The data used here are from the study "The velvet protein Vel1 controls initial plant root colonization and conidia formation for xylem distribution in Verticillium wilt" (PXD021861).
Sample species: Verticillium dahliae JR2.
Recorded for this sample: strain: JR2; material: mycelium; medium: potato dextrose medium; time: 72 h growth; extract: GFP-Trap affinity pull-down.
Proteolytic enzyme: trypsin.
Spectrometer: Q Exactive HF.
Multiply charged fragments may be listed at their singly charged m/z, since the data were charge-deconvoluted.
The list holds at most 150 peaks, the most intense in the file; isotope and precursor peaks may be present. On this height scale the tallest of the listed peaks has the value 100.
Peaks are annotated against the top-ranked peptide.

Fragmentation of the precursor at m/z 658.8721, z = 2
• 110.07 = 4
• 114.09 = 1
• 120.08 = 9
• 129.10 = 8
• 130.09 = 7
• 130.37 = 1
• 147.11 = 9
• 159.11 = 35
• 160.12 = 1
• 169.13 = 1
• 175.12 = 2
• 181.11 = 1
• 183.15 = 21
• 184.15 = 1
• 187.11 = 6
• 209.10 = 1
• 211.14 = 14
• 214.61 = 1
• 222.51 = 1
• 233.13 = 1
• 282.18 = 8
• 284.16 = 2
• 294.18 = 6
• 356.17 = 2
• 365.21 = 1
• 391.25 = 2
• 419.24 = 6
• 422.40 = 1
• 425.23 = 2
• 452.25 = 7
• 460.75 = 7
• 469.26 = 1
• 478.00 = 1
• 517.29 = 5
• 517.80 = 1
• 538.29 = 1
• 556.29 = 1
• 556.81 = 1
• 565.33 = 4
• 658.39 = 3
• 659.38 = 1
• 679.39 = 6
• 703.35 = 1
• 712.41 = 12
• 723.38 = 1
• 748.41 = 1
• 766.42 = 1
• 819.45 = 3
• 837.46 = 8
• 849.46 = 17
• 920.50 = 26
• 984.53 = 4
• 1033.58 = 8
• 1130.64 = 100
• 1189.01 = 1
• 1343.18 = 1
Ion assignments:
147.11  y1+
294.18  y2+
365.21  y3+
452.25  y4+
565.33  y5+
712.41  y6+
849.46  y7+
425.23  y7++
920.50  y8+
460.75  y8++
1033.58  y9+
517.29  y9++
1130.64  y10+
187.11  b2+
284.16  b3+
129.10  y1-H2O+
130.09  y1-NH3+
556.81  y10-H2O++
159.11  a2+
181.11  AH-CO internal
183.15  PL-CO internal
209.10  AH internal
211.14  PL internal
282.18  PLA internal
356.17  AHF internal
419.24  PLAH internal
469.26  LAHF internal
679.39  PLAHFI internal
110.07  immonium H
120.08  immonium F
160.12  a2+ 13C
184.15  PL-CO internal 13C
Ranking:
- SVPLAHFISAFK - secure, 99%
Modified residues: none
Elemental formula: C64H97N15O15
Precursor error: +0.6 ppm
Explained intensity: 89%
Backbone bonds with an ion: 10 of 11
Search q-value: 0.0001
From protein: Ribosome maturation protein SDO1/SBDS N-terminal domain-containing protein (BJF96_g7430, A0A2J8BWQ4)
Protein positions: 38-49